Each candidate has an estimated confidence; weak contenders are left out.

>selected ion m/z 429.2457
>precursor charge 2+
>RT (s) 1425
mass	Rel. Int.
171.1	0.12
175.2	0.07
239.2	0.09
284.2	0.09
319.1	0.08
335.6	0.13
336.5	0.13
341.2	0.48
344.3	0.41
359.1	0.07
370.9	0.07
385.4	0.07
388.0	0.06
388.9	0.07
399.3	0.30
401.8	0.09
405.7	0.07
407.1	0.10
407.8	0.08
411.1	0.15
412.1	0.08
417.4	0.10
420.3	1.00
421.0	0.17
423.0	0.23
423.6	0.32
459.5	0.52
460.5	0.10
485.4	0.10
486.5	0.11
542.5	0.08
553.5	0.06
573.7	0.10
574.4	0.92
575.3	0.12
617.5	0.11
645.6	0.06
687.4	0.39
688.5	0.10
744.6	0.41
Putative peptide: LGIDGNIR, probability 0.98
Monoisotopic mass: 856.4767 Da
Precursor error: +0.2 ppm
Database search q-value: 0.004
Neutral mass: 856.477 Da
Stretches of unproven order: G5-I7
Ion assignments: 171.1 (b(2)); 175.2 (y(1)); 284.2 (b(3)); 344.3 (y(6)++); 385.4 (y(3)-NH3); 399.3 (b(4)); 420.3 (p-H2O++); 459.5 (y(4)); 460.5 (y(4) isotope); 542.5 (a(6)); 553.5 (b(6)-NH3); 574.4 (y(5)); 575.3 (y(5) isotope); 687.4 (y(6)); 688.5 (y(6) isotope); 744.6 (y(7))

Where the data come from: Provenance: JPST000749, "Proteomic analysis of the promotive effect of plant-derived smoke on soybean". Conditions of this sample: organism: Glycine max (soybean). The peptides result from digestion with trypsin. Analysis was carried out on LTQ Orbitrap. Fragments were measured at unit resolution, so match them within 0.5 m/z.